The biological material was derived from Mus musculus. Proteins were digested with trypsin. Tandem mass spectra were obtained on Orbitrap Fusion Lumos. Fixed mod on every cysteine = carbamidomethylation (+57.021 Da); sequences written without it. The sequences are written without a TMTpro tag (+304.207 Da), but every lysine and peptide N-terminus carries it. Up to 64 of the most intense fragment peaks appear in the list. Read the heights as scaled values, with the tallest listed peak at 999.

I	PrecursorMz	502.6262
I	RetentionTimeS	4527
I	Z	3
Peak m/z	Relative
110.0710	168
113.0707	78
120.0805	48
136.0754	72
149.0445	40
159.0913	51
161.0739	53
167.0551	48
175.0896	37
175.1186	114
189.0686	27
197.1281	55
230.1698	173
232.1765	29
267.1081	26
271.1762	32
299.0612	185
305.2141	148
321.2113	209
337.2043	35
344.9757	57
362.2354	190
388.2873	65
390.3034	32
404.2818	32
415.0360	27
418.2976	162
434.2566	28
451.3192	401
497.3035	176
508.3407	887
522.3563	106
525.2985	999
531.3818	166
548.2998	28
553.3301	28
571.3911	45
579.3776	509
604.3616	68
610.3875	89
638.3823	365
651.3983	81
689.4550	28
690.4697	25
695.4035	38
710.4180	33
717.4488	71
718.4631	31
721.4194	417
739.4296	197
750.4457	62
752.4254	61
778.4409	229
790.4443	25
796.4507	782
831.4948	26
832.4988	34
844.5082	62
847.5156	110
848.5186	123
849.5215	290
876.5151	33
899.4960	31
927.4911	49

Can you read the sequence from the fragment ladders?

Neutral mass 1504.857 Da (precursor m/z 502.6262, 3+).

We read the y series from the C-terminus, starting from water plus a proton (19.018):
y1 451.3192: +432.3014 = K(+304.21)
y2 508.3407: +57.0215 = G
y3 579.3776: +71.0369 = A
y4 710.4180: +131.0404 = M
Intact peptide (MH+) less the final y ion: 795.45 = residues not identified by this step

Take a proton (1.007) as the start and read the b series from the N-terminus:
b1 362.2354: +361.2281 = G with the terminal +304.21
b2 525.2985: +163.0631 = Y
b3 638.3823: +113.0838 = L/I
b4 739.4296: +101.0473 = T
b5 796.4507: +57.0211 = G
b6 927.4911: +131.0404 = M
From the end of the b ladder to the whole peptide (MH+, less water): 560.36 = a gap consistent with K(+304.21) + Q

This spectrum was matched to GYLTGMAGK, which has a computed mass of 1504.857 Da. Telling L from I takes more than these masses.

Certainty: 99%
Fragment assignments: b2 at 525.2985 | y2 at 508.3407 | b5 at 796.4507 | y3 at 579.3776 | b4-H2O at 721.4194 | y1 at 451.3192 | b3 at 638.3823 | b5-H2O at 778.4409 | b4 at 739.4296 | b1 at 362.2354 | a2 at 497.3035 | whole tag at 305.2141 | a3 at 610.3875 | imm(Y) at 136.0754 | int(GM-CO) at 161.0739 | b6 at 927.4911 | y4 at 710.4180 | a6 at 899.4960 | int(GM) at 189.0686